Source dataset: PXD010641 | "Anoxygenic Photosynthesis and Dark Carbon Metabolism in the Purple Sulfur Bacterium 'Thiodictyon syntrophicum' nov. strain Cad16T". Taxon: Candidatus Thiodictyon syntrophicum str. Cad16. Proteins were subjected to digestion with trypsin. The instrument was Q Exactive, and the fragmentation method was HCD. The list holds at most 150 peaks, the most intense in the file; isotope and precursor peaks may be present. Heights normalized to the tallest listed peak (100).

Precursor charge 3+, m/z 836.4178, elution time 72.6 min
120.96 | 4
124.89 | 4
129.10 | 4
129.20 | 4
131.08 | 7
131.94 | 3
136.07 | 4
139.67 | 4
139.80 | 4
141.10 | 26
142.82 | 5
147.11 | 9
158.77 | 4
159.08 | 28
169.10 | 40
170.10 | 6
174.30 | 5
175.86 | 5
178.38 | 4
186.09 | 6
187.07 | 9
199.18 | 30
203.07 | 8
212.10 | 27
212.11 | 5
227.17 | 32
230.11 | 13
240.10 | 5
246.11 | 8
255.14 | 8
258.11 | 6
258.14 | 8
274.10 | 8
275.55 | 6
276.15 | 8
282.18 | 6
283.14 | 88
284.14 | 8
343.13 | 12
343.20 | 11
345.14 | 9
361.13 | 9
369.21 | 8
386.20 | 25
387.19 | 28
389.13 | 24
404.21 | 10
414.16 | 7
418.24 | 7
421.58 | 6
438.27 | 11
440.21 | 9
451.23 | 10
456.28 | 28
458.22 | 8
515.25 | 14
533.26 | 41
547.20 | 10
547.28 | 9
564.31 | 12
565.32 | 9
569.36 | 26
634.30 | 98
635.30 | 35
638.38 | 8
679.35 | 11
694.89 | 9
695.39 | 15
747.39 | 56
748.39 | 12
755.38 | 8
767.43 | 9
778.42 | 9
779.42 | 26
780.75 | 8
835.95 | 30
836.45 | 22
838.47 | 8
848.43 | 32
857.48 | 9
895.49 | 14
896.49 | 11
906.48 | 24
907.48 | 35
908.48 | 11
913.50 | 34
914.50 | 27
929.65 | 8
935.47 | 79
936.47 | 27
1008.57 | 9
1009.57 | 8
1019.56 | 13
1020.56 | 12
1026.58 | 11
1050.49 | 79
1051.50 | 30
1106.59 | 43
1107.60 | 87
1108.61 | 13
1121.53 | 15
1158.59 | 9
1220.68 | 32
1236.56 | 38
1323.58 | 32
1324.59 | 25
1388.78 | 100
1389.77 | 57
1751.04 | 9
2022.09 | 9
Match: LLTQLSEAGISASDADSTLTEQEK - 99%
Monoisotopic mass: 2506.2286 Da
Error: +1.2 ppm
Backbone bonds with an ion: 17 of 23
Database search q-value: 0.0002
Protein: Translation initiation factor IF-2 (infB, A0A2K8U6V3)
Protein positions: 20-43
Organism: Candidatus Thiodictyon
Measured neutral mass: 2506.232 Da
Labelled peaks:
mz,ion
129.10,y1-H2O
131.08,SA-CO internal
147.11,y1
159.08,SA internal
187.07,DA internal
199.18,a2
203.07,SD internal
212.10,TQ-H2O internal
227.17,b2
230.11,TQ internal
240.10,EQ-H2O internal
246.11,SAS internal
258.11,EQ internal
258.14,y2-H2O
274.10,ASD internal
276.15,y2
343.20,LTQ internal
345.14,SEAG internal
361.13,SASD internal
386.20,y3-H2O
387.19,y3-NH3
389.13,SDAD internal
404.21,y3
438.27,b4-H2O
456.28,b4
458.22,QLSE internal
515.25,y4-H2O
533.26,y4
569.36,b5
634.30,y5
635.30,y5 isotope
638.38,b6-H2O
747.39,y6
748.39,y6 isotope
767.43,b7-H2O
838.47,b8-H2O
848.43,y7
895.49,b9-H2O
896.49,b9-H2O isotope
913.50,b9
914.50,b9 isotope
935.47,y8
936.47,y8 isotope
1008.57,b10-H2O
1009.57,b10-H2O isotope
1026.58,b10
1050.49,y9
1051.50,y9 isotope
1121.53,y10
1236.56,y11
1323.58,y12
1324.59,y12 isotope